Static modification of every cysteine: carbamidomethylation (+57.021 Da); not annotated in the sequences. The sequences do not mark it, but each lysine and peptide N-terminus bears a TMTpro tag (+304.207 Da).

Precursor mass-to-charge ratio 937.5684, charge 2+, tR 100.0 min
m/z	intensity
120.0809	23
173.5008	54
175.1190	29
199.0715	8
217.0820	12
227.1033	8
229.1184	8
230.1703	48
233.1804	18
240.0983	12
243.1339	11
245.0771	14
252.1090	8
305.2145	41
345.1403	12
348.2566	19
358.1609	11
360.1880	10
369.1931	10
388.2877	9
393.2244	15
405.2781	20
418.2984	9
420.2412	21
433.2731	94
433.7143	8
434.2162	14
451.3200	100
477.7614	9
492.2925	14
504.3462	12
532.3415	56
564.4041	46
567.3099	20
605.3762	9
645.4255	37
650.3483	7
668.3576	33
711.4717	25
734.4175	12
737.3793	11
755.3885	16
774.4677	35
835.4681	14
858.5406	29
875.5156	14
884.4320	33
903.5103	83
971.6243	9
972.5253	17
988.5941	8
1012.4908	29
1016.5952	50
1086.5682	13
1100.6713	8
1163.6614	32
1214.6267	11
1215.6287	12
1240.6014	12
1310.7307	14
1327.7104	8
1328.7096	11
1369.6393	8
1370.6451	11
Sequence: QVLEEIFFLK 0.99
Calculated monoisotopic mass: 1873.1210 Da | Precursor error: +0.7 ppm | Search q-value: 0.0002 | Protein: Serine/threonine-protein kinase SMG1 (Smg1, A0A8I6GK52) | Position in protein: 3013-3022 | Species: Rattus norvegicus | Neutral mass: 1873.122 Da
Fragment annotation: 451.3200 -> y1 | 564.4041 -> y2 | 711.4717 -> y3 | 858.5406 -> y4 | 971.6243 -> y5 | 1100.6713 -> y6 | 433.2731 -> b1 | 532.3415 -> b2 | 645.4255 -> b3 | 774.4677 -> b4 | 903.5103 -> b5 | 1016.5952 -> b6 | 1163.6614 -> b7 | 1310.7307 -> b8 | 405.2781 -> a1 | 504.3462 -> a2 | 875.5156 -> a5 | 988.5941 -> a6 | 243.1339 -> internal LE | 120.0809 -> immonium F | 305.2145 -> whole tag
Likely also present: DFTSEQIDEILQNHTEIVFAR [z=3] - 175.1190 -> y1 | 393.2244 -> y3 | 492.2925 -> y4 | 567.3099 -> b2 | 605.3762 -> y5 | 668.3576 -> b3 | 734.4175 -> y6 | 755.3885 -> b4 | 835.4681 -> y7 | 884.4320 -> b5 | 972.5253 -> y8 | 1012.4908 -> b6 | 1086.5682 -> y9 | 1214.6267 -> y10 | 1240.6014 -> b8 | 1327.7104 -> y11 | 1369.6393 -> b9

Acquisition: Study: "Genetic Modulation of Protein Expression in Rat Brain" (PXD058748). Organism: Rattus norvegicus. Conditions of this sample: material: whole brain. Proteolysis: trypsin. Measured on Orbitrap Fusion (HCD).